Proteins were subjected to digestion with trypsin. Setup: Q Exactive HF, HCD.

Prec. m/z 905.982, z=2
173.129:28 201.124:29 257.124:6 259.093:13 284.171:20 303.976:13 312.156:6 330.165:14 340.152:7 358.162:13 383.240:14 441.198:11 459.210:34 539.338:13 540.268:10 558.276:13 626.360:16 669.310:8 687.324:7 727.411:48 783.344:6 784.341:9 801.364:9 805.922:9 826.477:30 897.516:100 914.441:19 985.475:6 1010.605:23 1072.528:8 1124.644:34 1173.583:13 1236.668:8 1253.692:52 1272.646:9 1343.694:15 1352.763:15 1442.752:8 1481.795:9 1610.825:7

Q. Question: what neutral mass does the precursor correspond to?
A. M = (m/z − 1.00728) × 2 = 1809.949 Da.

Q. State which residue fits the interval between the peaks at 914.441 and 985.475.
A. The difference is 71.034, which corresponds to alanine (A), residue mass 71.037.

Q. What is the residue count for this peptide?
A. Peptide length = 17 residues.

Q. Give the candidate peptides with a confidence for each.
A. TVEEVENIAVTSGVVHK [almost certain, 99%]

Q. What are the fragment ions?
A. 173.129 a(2), 201.124 b(2), 259.093 int(EE), 284.171 y(2), 312.156 b(3)-H2O, 330.165 b(3), 340.152 int(VEE-H2O), 358.162 int(VEE), 383.240 y(3), 441.198 b(4)-H2O, 459.210 b(4), 539.338 y(5), 540.268 b(5)-H2O, 558.276 b(5), 626.360 y(6), 669.310 b(6)-H2O, 687.324 b(6), 727.411 y(7), 783.344 b(7)-H2O, 784.341 b(7)-NH3, 801.364 b(7), 805.922 y(15)(2+), 826.477 y(8), 897.516 y(9), 914.441 b(8), 985.475 b(9), 1010.605 y(10), 1124.644 y(11), 1236.668 y(12)-NH3, 1253.692 y(12), 1272.646 b(12), 1352.763 y(13), 1481.795 y(14), 1610.825 y(15)

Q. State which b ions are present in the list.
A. b2, b3, b4, b5, b6, b7, b8, b9 and b12.